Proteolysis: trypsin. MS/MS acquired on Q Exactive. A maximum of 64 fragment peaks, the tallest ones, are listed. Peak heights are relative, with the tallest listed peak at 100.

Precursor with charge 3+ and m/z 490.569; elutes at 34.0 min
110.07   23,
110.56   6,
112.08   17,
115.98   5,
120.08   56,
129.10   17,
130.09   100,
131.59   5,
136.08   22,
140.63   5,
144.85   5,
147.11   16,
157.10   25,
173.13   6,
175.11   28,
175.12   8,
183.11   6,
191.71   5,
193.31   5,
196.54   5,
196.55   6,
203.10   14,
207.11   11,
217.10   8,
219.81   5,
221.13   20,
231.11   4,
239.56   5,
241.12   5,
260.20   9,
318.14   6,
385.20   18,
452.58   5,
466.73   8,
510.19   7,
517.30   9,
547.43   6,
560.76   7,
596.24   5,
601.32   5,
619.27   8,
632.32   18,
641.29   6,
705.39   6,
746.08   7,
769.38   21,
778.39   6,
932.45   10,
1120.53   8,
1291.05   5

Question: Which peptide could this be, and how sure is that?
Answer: TTFSTYHDEQLK
Probability correct: 99%

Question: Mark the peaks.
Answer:
147.11 → y1
260.20 → y2
517.30 → y4
632.32 → y5
769.38 → y6
385.20 → y6^2
932.45 → y7
466.73 → y7^2
1120.53 → y9
560.76 → y9^2
203.10 → b2
129.10 → y1-18
130.09 → y1-17
175.11 → a2
510.19 → internal-HDEQ
110.07 → imm(H)
120.08 → imm(F)
136.08 → imm(Y)